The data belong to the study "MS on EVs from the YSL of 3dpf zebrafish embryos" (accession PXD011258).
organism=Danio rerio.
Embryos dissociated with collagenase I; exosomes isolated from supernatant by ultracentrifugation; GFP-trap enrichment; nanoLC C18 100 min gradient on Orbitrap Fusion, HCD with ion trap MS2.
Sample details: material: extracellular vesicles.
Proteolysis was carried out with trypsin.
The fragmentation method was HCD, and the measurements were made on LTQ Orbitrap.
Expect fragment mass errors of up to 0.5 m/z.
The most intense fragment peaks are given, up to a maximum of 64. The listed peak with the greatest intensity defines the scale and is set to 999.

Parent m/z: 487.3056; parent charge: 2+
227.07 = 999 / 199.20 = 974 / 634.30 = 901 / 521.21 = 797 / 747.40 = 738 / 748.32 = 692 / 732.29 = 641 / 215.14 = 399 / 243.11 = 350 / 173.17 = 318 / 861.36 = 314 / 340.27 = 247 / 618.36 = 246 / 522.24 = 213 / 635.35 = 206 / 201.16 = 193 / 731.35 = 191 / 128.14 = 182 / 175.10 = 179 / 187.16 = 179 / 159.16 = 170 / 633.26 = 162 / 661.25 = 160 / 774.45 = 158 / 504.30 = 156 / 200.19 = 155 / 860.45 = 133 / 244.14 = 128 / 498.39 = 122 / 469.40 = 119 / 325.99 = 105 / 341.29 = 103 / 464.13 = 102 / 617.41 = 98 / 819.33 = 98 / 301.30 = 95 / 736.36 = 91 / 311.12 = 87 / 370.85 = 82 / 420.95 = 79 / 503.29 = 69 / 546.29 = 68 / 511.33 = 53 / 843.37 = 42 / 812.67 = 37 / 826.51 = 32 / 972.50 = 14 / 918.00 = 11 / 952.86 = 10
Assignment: LLILGTTSR - tentative; or LLIIGTTSR - tentative
Neutral mass: 972.597 Da
Marked peaks (best match): y1 +R (175.10) | y4 +TTS (464.13) | y5 +G (521.21) | y6 +L (634.30) | y7 +I (747.40) | y8 +L (860.45) | b2 +LL (227.07) | b3 +I (340.27) | y5-H2O (503.29) | y5-NH3 (504.30) | y8-NH3 (843.37) | a2 (199.20) | y5+i (522.24) | y6+i (635.35)